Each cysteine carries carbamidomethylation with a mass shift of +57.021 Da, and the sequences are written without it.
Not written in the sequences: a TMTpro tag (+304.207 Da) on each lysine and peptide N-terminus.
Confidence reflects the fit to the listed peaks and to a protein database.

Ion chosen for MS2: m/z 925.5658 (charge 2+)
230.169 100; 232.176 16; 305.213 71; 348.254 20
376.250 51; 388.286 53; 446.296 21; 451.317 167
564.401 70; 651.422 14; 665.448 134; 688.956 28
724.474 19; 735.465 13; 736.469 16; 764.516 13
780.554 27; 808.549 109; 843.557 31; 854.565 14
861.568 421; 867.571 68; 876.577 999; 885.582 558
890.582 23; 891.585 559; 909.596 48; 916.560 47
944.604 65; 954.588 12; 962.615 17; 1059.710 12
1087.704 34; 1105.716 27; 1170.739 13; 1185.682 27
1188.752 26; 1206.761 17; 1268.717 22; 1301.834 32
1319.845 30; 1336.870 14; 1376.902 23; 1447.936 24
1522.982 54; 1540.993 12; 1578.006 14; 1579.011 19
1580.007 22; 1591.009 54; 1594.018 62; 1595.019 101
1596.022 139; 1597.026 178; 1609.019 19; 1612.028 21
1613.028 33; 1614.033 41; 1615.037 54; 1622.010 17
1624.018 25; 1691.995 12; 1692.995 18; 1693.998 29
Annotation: 451.317 y(1) +K; 564.401 y(2) +L; 665.448 y(3) +T; 764.516 y(4) +V; 861.568 y(5) +P; 376.250 b(1) +A; 808.549 b(2) +K; 1185.682 b(5) +T(ph)PV; 843.557 y(5)-H2O; 944.604 y(6)-H3PO4; 1376.902 y(7)-H3PO4; 688.956 y(7)-H3PO4^2; 891.585 b(3)-H3PO4; 1087.704 b(5)-H3PO4; 1188.752 b(6)-H3PO4; 1268.717 b(6)-H2O; 1301.834 b(7)-H3PO4; 651.422 b(7)-H3PO4^2; 348.254 a(1); 780.554 a(2); 876.577 precursor-H3PO4^2; 916.560 precursor-H2O^2; 305.213 cleaved tag
ID: AKT(ph)PVTLK (99%)
Theoretical neutral mass: 1849.1260 Da; Intensity explained: 59%; Bonds covered: 7 of 7; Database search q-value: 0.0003; Stretches of unproven order: none

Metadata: Experimental condition: fraction: 1. The proteins had been digested by trypsin. The data were collected using HCD fragmentation.